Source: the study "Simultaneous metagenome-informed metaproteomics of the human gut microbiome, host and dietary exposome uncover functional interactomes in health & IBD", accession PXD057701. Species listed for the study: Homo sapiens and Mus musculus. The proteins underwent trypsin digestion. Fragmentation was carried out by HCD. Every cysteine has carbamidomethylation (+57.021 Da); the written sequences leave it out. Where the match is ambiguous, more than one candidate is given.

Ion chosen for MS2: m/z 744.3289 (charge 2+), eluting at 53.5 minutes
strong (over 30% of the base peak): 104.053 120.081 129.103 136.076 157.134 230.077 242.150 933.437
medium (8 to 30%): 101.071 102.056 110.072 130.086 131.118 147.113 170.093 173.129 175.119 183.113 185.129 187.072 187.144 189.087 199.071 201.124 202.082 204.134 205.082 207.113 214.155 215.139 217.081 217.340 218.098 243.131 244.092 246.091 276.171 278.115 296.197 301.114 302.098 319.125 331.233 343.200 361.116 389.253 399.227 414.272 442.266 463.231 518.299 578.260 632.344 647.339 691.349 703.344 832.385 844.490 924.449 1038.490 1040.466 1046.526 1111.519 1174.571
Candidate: FKLEENYNMNDA [confident]
Modified residues: none; Molecular formula: C64H94N16O23S; Theoretical neutral mass: 1486.6398 Da; Mass error: +2.3 ppm; Share of listed intensity explained: 34%; Bonds covered: 8 of 11; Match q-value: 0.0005; Termini: one end was not made by the enzyme; Order not shown by the fragments: F1-K2, N6-Y7, D11-A12
Assigned peaks:
ion	m/z
Imm-E	102.056
Imm-M	104.053
Imm-F	120.081
Imm-Y	136.076
y2-18	187.072
y2	205.082
b2	276.171
y3-18	301.114
y3-17	302.098
y3	319.125
MND internal	361.116
b3	389.253
b4	518.299
b5	647.339
b7	924.449
b8	1038.490